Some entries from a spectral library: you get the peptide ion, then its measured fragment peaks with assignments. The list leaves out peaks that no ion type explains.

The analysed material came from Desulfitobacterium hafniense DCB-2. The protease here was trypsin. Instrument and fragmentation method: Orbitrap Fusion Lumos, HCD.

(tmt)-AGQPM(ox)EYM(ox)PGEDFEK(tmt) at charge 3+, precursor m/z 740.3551
102.06 0.038 [E immonium]
120.08 0.079 [F immonium]
136.08 0.321 [Y immonium]
155.08 0.129 [internal PG]
230.17 0.517 [cleaved tag]
245.10 0.103 [internal PM(ox)]
273.21 0.058 [a1]
284.13 0.089 [internal PGE]
301.21 0.108 [b1]
358.23 0.115 [b2]
374.14 0.179 [internal PM(ox)E]
376.28 0.377 [y1]
399.15 0.099 [internal PGED]
458.29 0.204 [a3]
486.29 1.000 [b3]
505.32 0.182 [y2]
525.77 0.041 [y7^2]
652.39 0.218 [y3]
666.38 0.083 [b5-CH4SO]
730.38 0.087 [b5]
767.42 0.190 [y4]
795.42 0.163 [b6-CH4SO]
859.42 0.185 [b6]
896.46 0.042 [y5]
953.48 0.124 [y6]
958.49 0.086 [b7-CH4SO]
994.49 0.036 [a7]
1022.48 0.083 [b7]
1050.53 0.326 [y7]
1133.57 0.041 [y8-CH4SO]
Match probability: 99%